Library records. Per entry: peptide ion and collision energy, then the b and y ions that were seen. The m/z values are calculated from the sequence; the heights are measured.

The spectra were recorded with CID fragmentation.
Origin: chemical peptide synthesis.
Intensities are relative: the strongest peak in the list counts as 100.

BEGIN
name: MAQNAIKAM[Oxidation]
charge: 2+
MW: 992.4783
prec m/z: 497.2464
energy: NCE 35
#mass;intensity;annotation
166.053;13;y(1)
203.085;7;b(2)
237.090;17;y(2)
331.143;15;b(3)
332.178;2;y(6)++
365.185;70;y(3)
379.205;4;b(7)++
396.208;50;y(7)++
414.723;4;b(8)++
431.726;10;y(8)++
445.186;11;b(4)
478.269;100;y(4)
516.224;38;b(5)
549.307;29;y(5)
629.308;23;b(6)
663.349;53;y(6)
757.403;7;b(7)
791.408;10;y(7)
828.440;23;b(8)
862.445;4;y(8)
END

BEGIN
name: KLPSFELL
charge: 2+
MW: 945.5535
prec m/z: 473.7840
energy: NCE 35
#mass;intensity;annotation
242.186;33;b(2)
245.186;20;y(2)
339.239;4;b(3)
351.695;4;b(6)++
374.229;12;y(3)
408.237;48;b(7)++
426.271;4;b(4)
521.297;3;y(4)
573.340;19;b(5)
608.329;6;y(5)
702.382;46;b(6)
705.382;66;y(6)
815.466;100;b(7)
END

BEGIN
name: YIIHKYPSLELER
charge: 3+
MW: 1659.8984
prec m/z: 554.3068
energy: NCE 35
#mass;intensity;annotation
175.119;3;y(1)
277.155;28;b(2)
304.162;2;y(2)
330.190;2;y(5)++
390.239;3;b(3)
409.732;5;b(6)++
417.246;12;y(3)
422.232;35;y(7)++
458.258;5;b(7)++
501.774;7;b(8)++
503.764;12;y(8)++
527.298;9;b(4)
546.288;17;y(4)
567.811;21;y(9)++
622.837;5;b(10)++
636.341;59;y(10)++
655.393;9;b(5)
659.372;14;y(5)
679.379;2;b(11)++
692.883;100;y(11)++
743.901;9;b(12)++
746.404;12;y(6)
749.425;6;y(12)++
818.456;15;b(6)
843.457;30;y(7)
1006.520;15;y(8)
1134.615;9;y(9)
END